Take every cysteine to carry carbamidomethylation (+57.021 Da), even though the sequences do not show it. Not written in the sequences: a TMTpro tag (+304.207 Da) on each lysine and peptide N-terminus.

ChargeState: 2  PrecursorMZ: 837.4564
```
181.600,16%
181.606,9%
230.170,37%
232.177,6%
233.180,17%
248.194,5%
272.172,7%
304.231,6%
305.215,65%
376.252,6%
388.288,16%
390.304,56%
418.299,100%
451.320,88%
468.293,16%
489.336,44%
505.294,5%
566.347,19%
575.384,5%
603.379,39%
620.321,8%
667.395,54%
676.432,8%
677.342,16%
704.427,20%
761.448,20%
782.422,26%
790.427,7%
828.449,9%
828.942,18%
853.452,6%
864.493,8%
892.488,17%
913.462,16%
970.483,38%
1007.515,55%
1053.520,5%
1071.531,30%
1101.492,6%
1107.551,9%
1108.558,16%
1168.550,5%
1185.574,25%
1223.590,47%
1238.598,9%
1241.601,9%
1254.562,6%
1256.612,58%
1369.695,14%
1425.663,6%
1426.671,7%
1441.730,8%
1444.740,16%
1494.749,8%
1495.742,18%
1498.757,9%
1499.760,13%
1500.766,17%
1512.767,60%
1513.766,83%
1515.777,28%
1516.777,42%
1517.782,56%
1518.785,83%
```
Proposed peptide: IANTGMDTDK
Match confidence: confident
Calculated monoisotopic mass: 1672.8951 Da
Error: +1.9 ppm
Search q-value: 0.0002
Taxon: Mus musculus
Observed mass: 1672.898 Da
Marked peaks: 305.22 (tag ion), 390.30 (a(1)), 418.30 (b(1)), 451.32 (y(1)), 489.34 (b(2)), 566.35 (y(2)), 575.38 (a(3)), 603.38 (b(3)), 667.40 (y(3)), 676.43 (a(4)), 704.43 (b(4)), 761.45 (b(5)), 782.42 (y(4)), 828.45 (precursor-H2O²⁺), 828.94 (precursor-NH3²⁺), 864.49 (a(6)), 892.49 (b(6)), 913.46 (y(5)), 970.48 (y(6)), 1007.52 (b(7)), 1053.52 (y(7)-H2O), 1071.53 (y(7)), 1108.56 (b(8)), 1168.55 (y(8)-NH3), 1185.57 (y(8)), 1223.59 (b(9)), 1238.60 (y(9)-H2O), 1256.61 (y(9))

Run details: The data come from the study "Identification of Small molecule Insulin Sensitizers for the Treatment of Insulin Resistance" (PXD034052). The sample derives from Mus musculus. Sample details: multiplex: pooled TMTpro-16plex channels of mixed experimental conditions. The proteins had been digested by trypsin. Fragmentation was carried out by HCD, with Orbitrap Eclipse as the instrument.